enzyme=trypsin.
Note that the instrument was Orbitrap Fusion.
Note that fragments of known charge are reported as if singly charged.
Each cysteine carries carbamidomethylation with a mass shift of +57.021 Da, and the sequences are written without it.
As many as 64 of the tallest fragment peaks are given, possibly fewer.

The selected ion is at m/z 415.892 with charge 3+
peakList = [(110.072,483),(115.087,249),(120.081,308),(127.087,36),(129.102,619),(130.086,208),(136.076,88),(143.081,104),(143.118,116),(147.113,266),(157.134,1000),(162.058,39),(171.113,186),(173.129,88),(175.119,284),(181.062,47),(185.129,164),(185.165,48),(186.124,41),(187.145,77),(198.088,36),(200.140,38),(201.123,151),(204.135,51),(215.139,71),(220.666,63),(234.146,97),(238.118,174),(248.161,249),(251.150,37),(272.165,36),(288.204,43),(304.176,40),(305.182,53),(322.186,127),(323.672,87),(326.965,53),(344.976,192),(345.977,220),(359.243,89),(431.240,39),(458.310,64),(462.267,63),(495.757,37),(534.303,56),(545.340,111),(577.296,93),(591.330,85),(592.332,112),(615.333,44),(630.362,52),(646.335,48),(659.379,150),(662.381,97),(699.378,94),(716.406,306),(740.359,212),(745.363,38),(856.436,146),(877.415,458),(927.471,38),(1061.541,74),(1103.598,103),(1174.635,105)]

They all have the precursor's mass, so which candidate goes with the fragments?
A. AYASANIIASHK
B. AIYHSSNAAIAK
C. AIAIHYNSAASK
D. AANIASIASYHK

Answer: C, AIAIHYNSAASK. Ion matches (b and y): 2 for A, 4 for B, 10 for C and 4 for D.

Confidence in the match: 99%
Peak identities: 110.072 [immonium H], 129.102 [y1-18], 130.086 [y1-17], 136.076 [immonium Y], 147.113 [y1], 157.134 [a2], 185.129 [b2], 234.146 [y2], 305.182 [y3], 322.186 [int AIH], 495.757 [y9(2+)], 577.296 [y6], 740.359 [y7], 877.415 [y8], 1061.541 [y10], 1174.635 [y11]